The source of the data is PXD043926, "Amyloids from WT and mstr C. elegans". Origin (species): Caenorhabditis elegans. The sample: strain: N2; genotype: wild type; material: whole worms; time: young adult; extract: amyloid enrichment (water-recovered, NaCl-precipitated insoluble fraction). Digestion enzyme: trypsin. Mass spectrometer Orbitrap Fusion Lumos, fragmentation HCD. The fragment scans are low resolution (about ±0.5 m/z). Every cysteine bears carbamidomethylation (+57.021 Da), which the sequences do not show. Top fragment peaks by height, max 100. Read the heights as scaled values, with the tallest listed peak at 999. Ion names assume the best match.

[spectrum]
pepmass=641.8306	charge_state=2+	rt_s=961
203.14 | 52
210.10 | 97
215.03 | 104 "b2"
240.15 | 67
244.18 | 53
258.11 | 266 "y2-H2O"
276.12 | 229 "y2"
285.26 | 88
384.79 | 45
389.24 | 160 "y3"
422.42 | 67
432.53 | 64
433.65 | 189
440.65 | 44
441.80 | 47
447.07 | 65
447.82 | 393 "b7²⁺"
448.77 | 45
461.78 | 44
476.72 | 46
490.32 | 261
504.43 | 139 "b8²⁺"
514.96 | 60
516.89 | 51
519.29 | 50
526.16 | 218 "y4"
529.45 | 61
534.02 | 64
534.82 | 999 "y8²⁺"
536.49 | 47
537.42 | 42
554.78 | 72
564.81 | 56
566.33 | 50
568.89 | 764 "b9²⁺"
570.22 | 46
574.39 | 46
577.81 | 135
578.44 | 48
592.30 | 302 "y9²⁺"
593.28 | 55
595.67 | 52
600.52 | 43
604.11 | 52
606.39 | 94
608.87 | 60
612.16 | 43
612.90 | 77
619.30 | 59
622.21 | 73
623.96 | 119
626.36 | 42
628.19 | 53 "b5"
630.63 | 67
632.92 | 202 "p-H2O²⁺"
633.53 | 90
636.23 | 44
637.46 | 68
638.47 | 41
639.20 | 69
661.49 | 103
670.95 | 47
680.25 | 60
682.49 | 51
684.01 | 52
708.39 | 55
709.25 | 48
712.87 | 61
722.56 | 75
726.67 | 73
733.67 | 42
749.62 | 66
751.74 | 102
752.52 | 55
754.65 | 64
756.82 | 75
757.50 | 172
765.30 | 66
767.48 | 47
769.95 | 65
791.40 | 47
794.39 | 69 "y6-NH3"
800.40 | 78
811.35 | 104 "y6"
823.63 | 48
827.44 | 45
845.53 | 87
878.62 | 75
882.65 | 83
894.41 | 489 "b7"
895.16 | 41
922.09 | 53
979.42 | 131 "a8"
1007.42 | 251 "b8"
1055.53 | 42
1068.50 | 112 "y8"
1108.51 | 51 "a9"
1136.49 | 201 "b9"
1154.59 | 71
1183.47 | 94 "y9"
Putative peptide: VDWAREHLEK
Posterior probability: 99%
Runners-up: -
Mods: none; Precursor mass error: +0.0 ppm; Cleavages seen: 8 of 9; Source protein: Large ribosomal subunit protein uL3 (rpl-3, P50880); Residues: 194-203; Protein's organism: Caenorhabditis elegans; Neutral mass: 1281.647 Da; Order not shown by the fragments: W3-A4